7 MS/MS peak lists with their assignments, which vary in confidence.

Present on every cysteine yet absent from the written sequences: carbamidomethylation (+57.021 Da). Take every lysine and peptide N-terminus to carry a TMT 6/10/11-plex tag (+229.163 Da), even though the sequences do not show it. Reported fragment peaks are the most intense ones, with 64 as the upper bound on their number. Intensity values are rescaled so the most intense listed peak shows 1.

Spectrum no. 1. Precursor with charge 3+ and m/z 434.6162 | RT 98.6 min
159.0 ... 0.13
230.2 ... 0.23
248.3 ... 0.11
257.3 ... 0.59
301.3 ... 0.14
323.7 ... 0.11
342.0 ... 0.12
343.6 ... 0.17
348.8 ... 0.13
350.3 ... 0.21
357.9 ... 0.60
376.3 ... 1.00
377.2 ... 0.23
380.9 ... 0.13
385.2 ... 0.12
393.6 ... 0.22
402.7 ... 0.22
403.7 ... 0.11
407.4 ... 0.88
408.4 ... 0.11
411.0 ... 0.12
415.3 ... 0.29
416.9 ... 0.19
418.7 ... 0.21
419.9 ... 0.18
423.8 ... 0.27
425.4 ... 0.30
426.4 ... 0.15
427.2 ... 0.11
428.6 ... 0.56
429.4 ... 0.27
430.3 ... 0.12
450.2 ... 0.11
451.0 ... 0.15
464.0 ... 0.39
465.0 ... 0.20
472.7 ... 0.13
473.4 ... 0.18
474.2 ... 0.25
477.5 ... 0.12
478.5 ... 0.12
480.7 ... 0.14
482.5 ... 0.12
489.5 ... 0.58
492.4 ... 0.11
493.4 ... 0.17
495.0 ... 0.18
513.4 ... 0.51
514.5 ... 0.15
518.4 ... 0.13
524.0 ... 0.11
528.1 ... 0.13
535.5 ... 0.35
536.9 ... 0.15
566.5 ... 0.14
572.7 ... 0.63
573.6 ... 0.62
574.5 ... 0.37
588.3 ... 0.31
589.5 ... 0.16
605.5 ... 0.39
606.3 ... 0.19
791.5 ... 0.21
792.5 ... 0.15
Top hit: FHSLVLK
P(correct): 0.95
Mods: only the fixed ones
Elemental formula: C57[13C]8H106N12[15N]2O13
Precursor mass error: -0.4 ppm
Fragment ions: 376.3 -> y_1, 407.4 -> b_5++, 357.9 -> b_4++, 489.5 -> y_2, 428.6 -> precursor-H2O+++, 464.0 -> b_6++, 588.3 -> y_3, 589.5 -> y_3 isotope, 301.3 -> b_3++

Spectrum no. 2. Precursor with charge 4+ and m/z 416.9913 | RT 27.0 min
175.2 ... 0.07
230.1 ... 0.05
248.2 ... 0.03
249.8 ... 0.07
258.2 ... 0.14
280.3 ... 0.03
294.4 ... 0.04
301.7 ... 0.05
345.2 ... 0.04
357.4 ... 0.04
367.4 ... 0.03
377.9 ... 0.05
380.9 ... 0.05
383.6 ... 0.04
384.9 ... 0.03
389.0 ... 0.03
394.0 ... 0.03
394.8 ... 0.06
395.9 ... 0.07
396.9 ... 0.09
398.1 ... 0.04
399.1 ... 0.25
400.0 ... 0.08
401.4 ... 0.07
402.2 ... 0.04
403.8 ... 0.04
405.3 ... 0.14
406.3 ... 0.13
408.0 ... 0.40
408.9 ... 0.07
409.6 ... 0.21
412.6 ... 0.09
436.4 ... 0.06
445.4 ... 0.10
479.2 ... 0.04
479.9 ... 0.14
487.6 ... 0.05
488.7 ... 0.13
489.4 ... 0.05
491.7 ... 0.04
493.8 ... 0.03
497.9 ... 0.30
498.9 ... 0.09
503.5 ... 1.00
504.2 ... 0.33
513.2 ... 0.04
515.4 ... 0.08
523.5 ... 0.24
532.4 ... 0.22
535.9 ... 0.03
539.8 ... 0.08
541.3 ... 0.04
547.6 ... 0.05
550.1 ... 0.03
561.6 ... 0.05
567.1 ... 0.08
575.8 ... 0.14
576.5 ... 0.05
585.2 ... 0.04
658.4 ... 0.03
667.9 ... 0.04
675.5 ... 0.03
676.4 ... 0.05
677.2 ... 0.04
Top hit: KGGSTSSSPSRR
P(correct): 0.99
Mods: only the fixed ones
Elemental formula: C62[13C]8H123N21[15N]2O23
Precursor mass error: -0.6 ppm
Fragment ions: 497.9 -> b_11+++, 523.5 -> b_7-H2O++, 532.4 -> b_7++, 258.2 -> y_4++, 575.8 -> b_8++, 479.9 -> b_6-H2O++, 488.7 -> b_6++, 445.4 -> b_5++, 412.6 -> precursor-H2O++++, 515.4 -> y_4, 175.2 -> y_1

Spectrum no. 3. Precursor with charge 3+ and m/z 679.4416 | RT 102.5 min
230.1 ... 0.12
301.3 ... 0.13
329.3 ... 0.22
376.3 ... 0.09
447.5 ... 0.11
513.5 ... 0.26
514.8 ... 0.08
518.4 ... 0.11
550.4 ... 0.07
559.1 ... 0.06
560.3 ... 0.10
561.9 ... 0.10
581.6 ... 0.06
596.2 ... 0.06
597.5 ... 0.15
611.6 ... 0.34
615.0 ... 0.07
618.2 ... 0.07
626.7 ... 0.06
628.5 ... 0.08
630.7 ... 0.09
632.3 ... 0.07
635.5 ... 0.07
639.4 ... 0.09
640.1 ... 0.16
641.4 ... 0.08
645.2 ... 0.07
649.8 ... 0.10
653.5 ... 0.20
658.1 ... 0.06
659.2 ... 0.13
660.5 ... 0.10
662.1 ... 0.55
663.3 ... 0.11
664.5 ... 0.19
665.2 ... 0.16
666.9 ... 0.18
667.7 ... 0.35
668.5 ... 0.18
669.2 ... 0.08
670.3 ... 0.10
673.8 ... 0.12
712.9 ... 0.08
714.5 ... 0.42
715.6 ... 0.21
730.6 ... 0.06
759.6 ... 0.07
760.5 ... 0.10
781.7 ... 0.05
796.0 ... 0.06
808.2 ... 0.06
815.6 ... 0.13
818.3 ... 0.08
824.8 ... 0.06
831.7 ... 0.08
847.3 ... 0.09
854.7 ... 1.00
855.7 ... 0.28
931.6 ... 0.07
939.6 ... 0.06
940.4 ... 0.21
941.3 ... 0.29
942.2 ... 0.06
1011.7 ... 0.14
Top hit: VPLKEPVTPVAAK
P(correct): 0.99
Mods: only the fixed ones
Elemental formula: C87[13C]12H169N18[15N]3O23
Precursor mass error: +0.8 ppm
Fragment ions: 854.7 -> y_12++, 662.1 -> b_8++, 714.5 -> y_5, 611.6 -> b_7++, 513.5 -> b_5++, 329.3 -> b_1, 715.6 -> y_5 isotope, 1011.7 -> y_8, 815.6 -> y_6, 301.3 -> a_1, 673.8 -> precursor-H2O+++, 447.5 -> y_2, 518.4 -> y_3, 561.9 -> b_6++ or y_9-H2O++, 376.3 -> y_1

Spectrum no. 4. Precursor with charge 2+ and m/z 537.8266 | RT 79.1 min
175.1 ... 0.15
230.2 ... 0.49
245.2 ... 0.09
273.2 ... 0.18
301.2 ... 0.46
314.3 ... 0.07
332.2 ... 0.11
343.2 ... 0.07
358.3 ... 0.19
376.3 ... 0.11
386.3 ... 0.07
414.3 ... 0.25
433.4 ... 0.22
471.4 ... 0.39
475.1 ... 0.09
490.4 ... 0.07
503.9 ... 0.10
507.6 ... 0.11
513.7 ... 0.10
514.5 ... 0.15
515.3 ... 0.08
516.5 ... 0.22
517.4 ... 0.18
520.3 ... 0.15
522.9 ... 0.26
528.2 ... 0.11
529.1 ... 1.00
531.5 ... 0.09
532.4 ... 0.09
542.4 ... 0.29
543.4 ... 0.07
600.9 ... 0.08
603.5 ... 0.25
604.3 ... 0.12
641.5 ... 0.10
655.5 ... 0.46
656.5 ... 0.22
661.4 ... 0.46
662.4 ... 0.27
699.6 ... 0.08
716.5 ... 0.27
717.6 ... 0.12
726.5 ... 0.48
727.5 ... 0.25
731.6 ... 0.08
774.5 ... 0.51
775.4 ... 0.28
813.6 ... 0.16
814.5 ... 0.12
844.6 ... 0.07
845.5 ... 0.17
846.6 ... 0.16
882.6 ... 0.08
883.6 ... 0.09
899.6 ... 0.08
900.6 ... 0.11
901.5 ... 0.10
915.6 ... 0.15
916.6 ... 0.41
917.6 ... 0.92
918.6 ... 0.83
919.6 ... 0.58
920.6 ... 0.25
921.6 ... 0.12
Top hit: AIGALASSR
P(correct): 0.99
Mods: only the fixed ones
Elemental formula: C43[13C]4H84N13[15N]O14
Precursor mass error: -0.9 ppm
Fragment ions: 529.1 -> precursor-H2O++, 774.5 -> y_8, 726.5 -> b_6, 661.4 -> y_7, 655.5 -> b_5, 301.2 -> b_1, 471.4 -> b_3, 542.4 -> b_4, 775.4 -> y_8 isotope, 727.5 -> b_6 isotope, 414.3 -> b_2, 656.5 -> b_5 isotope, 273.2 -> a_1, 813.6 -> b_7, 175.1 -> y_1, 332.2 -> y_3-NH3, 900.6 -> b_8, 245.2 -> y_2-NH3, 882.6 -> b_8-H2O, 386.3 -> a_2, 543.4 -> b_4 isotope

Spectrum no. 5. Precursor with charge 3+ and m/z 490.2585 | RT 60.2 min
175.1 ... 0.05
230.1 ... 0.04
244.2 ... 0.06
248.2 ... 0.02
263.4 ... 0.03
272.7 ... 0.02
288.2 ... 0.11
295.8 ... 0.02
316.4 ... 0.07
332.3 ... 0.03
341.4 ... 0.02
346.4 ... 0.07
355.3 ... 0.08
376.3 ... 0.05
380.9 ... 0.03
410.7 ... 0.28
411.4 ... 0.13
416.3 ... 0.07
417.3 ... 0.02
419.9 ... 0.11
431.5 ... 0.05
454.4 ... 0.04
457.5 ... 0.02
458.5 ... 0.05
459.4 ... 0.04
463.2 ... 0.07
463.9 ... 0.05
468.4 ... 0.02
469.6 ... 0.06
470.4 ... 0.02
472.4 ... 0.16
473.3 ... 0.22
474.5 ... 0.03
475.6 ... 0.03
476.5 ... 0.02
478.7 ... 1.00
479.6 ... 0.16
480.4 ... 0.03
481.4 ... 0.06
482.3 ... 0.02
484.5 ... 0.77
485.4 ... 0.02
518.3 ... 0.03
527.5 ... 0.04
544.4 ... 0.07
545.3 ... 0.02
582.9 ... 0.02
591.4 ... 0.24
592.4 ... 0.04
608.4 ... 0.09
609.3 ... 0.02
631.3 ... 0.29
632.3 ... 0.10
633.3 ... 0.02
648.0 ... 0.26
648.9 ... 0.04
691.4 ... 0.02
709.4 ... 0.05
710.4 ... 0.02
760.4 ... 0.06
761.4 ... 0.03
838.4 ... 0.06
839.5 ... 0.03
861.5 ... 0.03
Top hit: YSQTESQQIR
P(correct): 0.99
Mods: only the fixed ones
Elemental formula: C59[13C]4H102N17[15N]O22
Precursor mass error: +1.1 ppm
Fragment ions: 484.5 -> precursor-H2O+++, 631.3 -> y_5, 410.7 -> b_5-H2O++, 648.0 -> b_9++, 591.4 -> b_8++ or b_3-NH3, 419.9 -> b_5++, 288.2 -> y_2, 632.3 -> y_5 isotope, 608.4 -> b_3, 544.4 -> y_4, 316.4 -> y_5++, 416.3 -> y_3, 760.4 -> y_6, 838.4 -> b_5, 175.1 -> y_1, 709.4 -> b_4, 431.5 -> y_7++, 861.5 -> y_7, 839.5 -> b_5 isotope, 380.9 -> y_6++, 761.4 -> y_6 isotope, 609.3 -> b_3 isotope, 545.3 -> y_4 isotope, 691.4 -> b_4-H2O, 417.3 -> y_3 isotope, 710.4 -> b_4 isotope

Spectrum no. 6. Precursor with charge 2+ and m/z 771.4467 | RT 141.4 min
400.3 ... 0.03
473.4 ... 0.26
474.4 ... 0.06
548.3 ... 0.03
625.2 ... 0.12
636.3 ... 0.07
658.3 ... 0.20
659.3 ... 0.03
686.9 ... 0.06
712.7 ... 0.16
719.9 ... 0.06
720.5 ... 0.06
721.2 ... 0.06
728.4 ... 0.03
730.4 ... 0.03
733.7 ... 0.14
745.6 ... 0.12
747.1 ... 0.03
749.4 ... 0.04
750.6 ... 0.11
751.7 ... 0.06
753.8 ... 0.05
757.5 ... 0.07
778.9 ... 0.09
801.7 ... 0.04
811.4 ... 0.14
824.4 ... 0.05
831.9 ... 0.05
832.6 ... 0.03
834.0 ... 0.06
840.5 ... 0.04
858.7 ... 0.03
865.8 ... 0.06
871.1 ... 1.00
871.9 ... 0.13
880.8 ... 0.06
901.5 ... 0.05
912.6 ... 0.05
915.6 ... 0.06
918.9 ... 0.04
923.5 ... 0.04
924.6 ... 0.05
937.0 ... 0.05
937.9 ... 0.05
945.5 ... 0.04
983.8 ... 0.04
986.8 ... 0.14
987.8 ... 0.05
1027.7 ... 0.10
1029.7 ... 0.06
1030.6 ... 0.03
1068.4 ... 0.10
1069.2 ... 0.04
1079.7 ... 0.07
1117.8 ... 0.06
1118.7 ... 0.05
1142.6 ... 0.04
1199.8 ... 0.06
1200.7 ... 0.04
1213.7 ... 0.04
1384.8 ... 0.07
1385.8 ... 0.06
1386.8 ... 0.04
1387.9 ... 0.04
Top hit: GILQCLLWGPR
P(correct): 0.80
Fragment ions: 1027.7 -> b_7, 901.5 -> y_7, 1142.6 -> y_9, 1213.7 -> b_8, 400.3 -> b_2

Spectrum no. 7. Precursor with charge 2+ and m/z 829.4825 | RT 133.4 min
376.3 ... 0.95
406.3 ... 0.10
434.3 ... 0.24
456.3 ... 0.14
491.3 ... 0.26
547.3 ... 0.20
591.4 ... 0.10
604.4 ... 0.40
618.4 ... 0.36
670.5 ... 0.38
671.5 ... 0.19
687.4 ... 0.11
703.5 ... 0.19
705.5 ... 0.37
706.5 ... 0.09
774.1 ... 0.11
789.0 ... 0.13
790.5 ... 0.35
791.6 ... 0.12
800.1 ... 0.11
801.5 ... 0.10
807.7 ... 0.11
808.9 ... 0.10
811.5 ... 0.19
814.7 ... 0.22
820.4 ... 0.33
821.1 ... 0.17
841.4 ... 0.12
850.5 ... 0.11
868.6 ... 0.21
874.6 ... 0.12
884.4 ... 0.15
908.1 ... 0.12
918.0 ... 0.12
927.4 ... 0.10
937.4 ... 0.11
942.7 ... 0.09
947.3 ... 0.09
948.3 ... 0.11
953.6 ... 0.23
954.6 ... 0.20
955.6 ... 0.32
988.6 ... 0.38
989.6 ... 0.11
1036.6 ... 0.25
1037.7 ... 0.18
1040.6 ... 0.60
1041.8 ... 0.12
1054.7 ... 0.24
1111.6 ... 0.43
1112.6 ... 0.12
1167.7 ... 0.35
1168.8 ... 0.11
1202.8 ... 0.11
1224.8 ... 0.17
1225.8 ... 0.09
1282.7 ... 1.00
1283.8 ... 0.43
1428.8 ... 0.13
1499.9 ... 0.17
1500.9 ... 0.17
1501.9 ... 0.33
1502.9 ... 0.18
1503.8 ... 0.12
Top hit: GFLASYSVIDK
P(correct): 0.99
Mods: only the fixed ones
Elemental formula: C72[13C]8H126N14[15N]2O21
Precursor mass error: +0.7 ppm
Fragment ions: 1282.7 -> b_10, 376.3 -> y_1, 1040.6 -> y_7, 1283.8 -> b_10 isotope, 1111.6 -> y_8, 604.4 -> y_3, 705.5 -> b_5, 618.4 -> b_4, 1167.7 -> b_9, 790.5 -> y_5, 820.4 -> precursor-H2O++, 955.6 -> b_7, 491.3 -> y_2, 1036.6 -> b_8-H2O, 1054.7 -> b_8, 434.3 -> b_2, 953.6 -> y_6, 868.6 -> b_6, 547.3 -> b_3, 703.5 -> y_4, 1037.7 -> b_8-H2O isotope, 1224.8 -> y_9, 1112.6 -> y_8 isotope, 791.6 -> y_5 isotope, 1041.8 -> y_7 isotope, 1168.8 -> b_9 isotope, 687.4 -> b_5-H2O, 850.5 -> b_6-H2O, 406.3 -> a_2, 706.5 -> b_5 isotope, 1225.8 -> y_9 isotope

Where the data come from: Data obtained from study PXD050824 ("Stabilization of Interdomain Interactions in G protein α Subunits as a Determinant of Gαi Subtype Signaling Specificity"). Sample origin: Homo sapiens. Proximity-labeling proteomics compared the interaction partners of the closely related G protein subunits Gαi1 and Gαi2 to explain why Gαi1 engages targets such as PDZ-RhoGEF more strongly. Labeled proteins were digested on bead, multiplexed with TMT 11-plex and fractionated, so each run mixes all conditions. Digestion: trypsin. Acquired on Orbitrap Fusion with CID. Fragments were measured at unit resolution, so match them within 0.5 m/z.